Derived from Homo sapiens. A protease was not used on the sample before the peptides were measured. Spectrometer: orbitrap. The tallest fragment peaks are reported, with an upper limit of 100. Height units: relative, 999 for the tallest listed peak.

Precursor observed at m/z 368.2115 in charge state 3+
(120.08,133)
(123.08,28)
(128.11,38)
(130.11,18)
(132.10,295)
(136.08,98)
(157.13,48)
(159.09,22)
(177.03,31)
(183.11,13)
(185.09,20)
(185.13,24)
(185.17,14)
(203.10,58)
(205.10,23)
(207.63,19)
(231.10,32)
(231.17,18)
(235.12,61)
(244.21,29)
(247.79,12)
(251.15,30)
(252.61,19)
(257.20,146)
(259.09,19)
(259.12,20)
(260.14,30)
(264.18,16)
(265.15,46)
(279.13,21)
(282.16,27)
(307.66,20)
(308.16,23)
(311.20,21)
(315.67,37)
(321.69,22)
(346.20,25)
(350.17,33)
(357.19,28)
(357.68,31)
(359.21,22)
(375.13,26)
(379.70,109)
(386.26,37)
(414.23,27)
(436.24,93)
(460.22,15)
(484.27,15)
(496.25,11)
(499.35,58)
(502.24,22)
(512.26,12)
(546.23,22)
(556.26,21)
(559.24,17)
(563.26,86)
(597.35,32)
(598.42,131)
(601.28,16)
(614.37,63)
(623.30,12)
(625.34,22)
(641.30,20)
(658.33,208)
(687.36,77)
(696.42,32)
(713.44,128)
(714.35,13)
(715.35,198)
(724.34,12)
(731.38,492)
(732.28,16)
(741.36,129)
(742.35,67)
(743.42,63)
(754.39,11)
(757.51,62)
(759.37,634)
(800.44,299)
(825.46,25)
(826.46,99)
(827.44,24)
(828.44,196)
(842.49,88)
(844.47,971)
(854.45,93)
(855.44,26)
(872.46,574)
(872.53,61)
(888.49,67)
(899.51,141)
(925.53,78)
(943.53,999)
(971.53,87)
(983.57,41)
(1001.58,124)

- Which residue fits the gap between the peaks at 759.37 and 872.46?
  For a gap of 113.09, the match is leucine or isoleucine (L/I), with residue mass 113.08.

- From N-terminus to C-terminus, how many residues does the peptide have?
  9 amino acid residues.

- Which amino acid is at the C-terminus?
  Leucine or isoleucine (L/I)

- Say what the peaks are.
  y_1 at 132.10 | y_2 at 231.17 | y_6 at 757.51 | y_7 at 872.53 | y_8 at 1001.58 | b_2 at 231.10 | b_5 at 658.33 | b_6 at 759.37 | b_7 at 872.46 | b_8 at 971.53 | y_8-H2O at 983.57 | b_5-NH3 at 641.30 | b_6-H2O at 741.36 | b_6-NH3 at 742.35 | b_7-H2O at 854.45 | b_7-NH3 at 855.44 | a_2 at 203.10 | a_6 at 731.38 | a_7 at 844.47 | a_8 at 943.53

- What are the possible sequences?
  TEDRRTLVL
Chance of being right: 99%